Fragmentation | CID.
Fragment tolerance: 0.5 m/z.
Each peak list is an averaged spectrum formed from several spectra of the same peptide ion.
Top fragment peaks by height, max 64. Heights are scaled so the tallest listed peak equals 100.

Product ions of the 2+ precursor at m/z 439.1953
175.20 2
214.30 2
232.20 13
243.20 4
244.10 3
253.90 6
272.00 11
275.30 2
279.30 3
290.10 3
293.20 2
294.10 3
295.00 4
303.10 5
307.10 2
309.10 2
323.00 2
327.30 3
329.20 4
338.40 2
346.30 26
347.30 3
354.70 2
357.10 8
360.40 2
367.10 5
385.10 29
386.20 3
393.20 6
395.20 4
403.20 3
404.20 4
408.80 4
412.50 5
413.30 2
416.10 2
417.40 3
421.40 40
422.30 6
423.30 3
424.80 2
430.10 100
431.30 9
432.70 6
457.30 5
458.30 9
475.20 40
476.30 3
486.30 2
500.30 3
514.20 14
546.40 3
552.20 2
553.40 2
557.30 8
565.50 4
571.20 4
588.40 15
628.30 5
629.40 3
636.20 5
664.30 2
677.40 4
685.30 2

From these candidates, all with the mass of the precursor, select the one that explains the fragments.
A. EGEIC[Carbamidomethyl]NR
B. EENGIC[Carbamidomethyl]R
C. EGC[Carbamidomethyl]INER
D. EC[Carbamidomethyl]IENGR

Answer D: EC[Carbamidomethyl]IENGR.

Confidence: 0.99
Peak assignments: y1 (175.20), y2 (232.20), y3 (346.30), y4 (475.20), y5 (588.40), b2 (290.10), b3 (403.20), y3-NH3 (329.20), y4-H2O (457.30), y4-NH3 (458.30), b2-H2O (272.00), b3-H2O (385.10), b4-H2O (514.20), b5-H2O (628.30), b6-H2O (685.30), p-H2O^2 (430.10), b3-H2O isotope (386.20), y4 isotope (476.30)